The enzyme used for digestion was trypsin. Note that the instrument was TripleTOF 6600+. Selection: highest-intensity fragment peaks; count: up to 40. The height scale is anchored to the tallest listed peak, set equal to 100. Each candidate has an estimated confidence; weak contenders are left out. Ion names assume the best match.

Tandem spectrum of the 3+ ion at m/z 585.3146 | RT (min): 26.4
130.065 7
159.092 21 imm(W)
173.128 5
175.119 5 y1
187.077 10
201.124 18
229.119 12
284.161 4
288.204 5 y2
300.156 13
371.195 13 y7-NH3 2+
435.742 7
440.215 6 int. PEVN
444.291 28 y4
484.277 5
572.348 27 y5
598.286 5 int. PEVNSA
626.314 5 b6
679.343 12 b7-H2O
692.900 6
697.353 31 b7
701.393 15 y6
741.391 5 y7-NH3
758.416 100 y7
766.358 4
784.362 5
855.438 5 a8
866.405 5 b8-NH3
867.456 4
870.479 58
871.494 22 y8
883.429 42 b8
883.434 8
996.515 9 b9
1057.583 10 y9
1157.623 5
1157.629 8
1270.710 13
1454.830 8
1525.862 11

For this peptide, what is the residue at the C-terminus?
Arginine, i.e. R.

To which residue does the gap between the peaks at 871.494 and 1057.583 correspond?
The two peaks differ by 186.089; this matches tryptophan (W), residue mass 186.079.

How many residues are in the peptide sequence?
Length: 16 residues.

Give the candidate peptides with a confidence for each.
VPEVNSAWLGEQGVIR [high, 98%]
Another precursor seems to contribute: DLAAIISTVPVDQQKR, 3+, precursor 585.33. Ions: b2 at 229.119, b3 at 300.156, b5 at 484.277, y7 at 870.479, y10 at 1157.629, y11 at 1270.710, y13 at 1454.830, y14 at 1525.862